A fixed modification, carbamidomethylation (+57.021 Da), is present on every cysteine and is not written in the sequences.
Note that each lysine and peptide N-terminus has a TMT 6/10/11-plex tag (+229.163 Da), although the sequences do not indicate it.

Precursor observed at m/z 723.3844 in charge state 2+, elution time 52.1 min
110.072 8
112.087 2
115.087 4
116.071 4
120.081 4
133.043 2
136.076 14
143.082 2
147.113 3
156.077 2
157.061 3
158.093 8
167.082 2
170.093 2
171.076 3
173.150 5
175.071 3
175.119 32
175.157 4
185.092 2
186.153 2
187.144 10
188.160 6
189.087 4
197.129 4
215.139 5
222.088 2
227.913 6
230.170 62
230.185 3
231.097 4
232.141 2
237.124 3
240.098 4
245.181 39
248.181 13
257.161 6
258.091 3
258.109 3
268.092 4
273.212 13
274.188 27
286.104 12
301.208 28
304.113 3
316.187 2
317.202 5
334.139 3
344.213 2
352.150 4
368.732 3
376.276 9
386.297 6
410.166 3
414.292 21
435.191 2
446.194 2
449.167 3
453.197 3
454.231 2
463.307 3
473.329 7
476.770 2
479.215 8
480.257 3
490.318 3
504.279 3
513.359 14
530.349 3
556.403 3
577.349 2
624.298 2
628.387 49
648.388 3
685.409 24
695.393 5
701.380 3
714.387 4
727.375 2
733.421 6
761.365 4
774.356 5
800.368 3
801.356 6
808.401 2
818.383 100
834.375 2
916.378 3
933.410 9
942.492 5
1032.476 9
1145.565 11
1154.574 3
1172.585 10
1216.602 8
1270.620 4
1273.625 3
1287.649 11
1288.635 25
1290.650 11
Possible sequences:
  ALVDGPCTQ(+0.98)VR	very strong
PTMs: deamidation on Q9
Cleavages seen: 8 of 10
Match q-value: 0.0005
Source protein: Large ribosomal subunit protein eL14 (RPL14, P50914)
Taxon: Homo sapiens
Residues whose order the peaks leave open: P6-C7, T8-Q9
Annotation:
mz,ion
818.38,y7
230.17,tag ion
628.39,b4
175.12,y1
301.21,b1
274.19,y2
685.41,b5
414.29,b2
513.36,b3
273.21,a1
1145.57,y10
1172.59,b9
933.41,y8
1032.48,y9
158.09,y1-17
386.30,a2
801.36,y7-17
257.16,y2-17
942.49,b7
761.37,y6
714.39,precursor-18^2
231.10,internal-TQ(+0.98)
800.37,y7-18
258.09,internal-PC
916.38,y8-17
1154.57,b9-18
504.28,y4
112.09,imm. R-17
133.04,imm. C(cam)

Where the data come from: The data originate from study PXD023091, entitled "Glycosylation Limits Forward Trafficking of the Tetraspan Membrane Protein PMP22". Organism of origin: Homo sapiens. Experimental condition: strain: HEK293; material: cell lysate; treatment: anti-myc co-immunoprecipitation (PMP22 bait); extract: anti-myc immunoprecipitate; method: TMT 6-plex, MudPIT LC-MS/MS. The peptides come from proteins digested with trypsin. Peptide fragmentation: HCD.